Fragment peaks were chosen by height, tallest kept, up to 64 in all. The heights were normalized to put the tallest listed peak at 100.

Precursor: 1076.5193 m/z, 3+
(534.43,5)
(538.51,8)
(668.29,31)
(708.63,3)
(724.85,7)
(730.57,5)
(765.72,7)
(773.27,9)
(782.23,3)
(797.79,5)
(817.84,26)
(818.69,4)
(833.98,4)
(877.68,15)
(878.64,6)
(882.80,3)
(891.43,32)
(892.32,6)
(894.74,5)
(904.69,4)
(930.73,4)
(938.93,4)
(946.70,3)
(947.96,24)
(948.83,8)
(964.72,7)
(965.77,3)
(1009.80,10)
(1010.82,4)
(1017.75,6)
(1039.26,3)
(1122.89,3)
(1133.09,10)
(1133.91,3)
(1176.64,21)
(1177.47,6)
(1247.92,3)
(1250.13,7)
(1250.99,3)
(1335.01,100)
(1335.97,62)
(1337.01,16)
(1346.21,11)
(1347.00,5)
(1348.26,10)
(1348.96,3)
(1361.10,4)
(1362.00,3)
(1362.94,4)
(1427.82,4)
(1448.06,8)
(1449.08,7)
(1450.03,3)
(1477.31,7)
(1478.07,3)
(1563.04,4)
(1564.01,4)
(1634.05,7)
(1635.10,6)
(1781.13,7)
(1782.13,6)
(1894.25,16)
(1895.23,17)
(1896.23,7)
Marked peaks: 538.51 [y4], 708.63 [y6], 765.72 [y7], 894.74 [y8], 1009.80 [y9], 1122.89 [y10], 1335.01 [y12], 668.29 [y12++], 1448.06 [y13], 724.85 [y13++], 534.43 [b5], 730.57 [b7], 877.68 [b8], 964.72 [b9], 1362.94 [b13], 1563.04 [b15], 782.23 [b15++], 1634.05 [b16], 817.84 [b16++], 1781.13 [b17], 1894.25 [b18], 1017.75 [y19-H2O++], 946.70 [b9-H2O], 773.27 [b15-H2O++], 878.64 [b8 M+1], 965.77 [b9 M+1], 1010.82 [y9 M+1], 1335.97 [y12 M+1], 1449.08 [y13 M+1], 1564.01 [b15 M+1], 1635.10 [b16 M+1], 1782.13 [b17 M+1], 1895.23 [b18 M+1]
Best candidate: VDGDFPVFSPDGESIAFIPDLDEGGIYVTR
Match confidence: 99%
PTMs: none
Molecular formula: C147H215N33O49
Precursor mass error: +0.4 ppm
Order taken from the database: V1-F5, P6-V7, P10-E13, S14-I15, P19-D20, G25-I26, Y27-R30

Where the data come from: This one is from Selaginella moellendorffii. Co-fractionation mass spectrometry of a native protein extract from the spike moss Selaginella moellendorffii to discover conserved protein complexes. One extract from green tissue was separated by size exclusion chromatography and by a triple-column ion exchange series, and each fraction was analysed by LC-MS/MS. Proteolytic enzyme: trypsin. The mass spectrometer was Orbitrap Fusion Lumos. The fragment scans are low resolution (about ±0.5 m/z).